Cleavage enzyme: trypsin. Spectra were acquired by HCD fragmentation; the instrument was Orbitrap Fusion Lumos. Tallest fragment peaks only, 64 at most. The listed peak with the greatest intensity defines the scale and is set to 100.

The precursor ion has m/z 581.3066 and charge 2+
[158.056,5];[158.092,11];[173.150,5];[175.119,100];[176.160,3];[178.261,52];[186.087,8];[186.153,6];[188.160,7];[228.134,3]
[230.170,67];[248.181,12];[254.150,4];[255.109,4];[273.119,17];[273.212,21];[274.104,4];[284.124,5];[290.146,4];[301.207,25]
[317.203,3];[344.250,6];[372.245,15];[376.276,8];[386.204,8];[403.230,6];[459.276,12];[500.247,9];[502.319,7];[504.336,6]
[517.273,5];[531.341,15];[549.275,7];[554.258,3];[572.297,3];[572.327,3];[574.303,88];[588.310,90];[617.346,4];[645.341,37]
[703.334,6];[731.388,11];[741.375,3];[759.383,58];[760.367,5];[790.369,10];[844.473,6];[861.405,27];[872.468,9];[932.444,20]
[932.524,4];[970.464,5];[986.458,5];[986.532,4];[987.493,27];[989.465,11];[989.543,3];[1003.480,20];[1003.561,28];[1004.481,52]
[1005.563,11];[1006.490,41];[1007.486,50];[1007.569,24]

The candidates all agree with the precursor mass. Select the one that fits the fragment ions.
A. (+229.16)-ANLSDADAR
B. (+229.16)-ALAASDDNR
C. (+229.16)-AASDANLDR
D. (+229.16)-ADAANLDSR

C, peptide (+229.16)-AASDANLDR. Per candidate, the matched b and y ions number 4 for A, 4 for B, 16 for C and 4 for D.

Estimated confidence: 0.99
Ions assigned:
ion	m/z
y1-NH3	158.092
y1	175.119
internal AN	186.087
internal NL	228.134
whole tag	230.170
y2-NH3	273.119
a1	273.212
internal ASD	274.104
y2	290.146
b1	301.207
a2	344.250
b2	372.245
y3-NH3	386.204
y3	403.230
b3	459.276
y4-NH3	500.247
y4	517.273
parent-H2O(2+)	572.297
b4	574.303
y5	588.310
a5	617.346
b5	645.341
y6	703.334
a6	731.388
b6-H2O	741.375
b6	759.383
y7	790.369
a7	844.473
y8	861.405
b7	872.468
b8-NH3	970.464
b8	987.493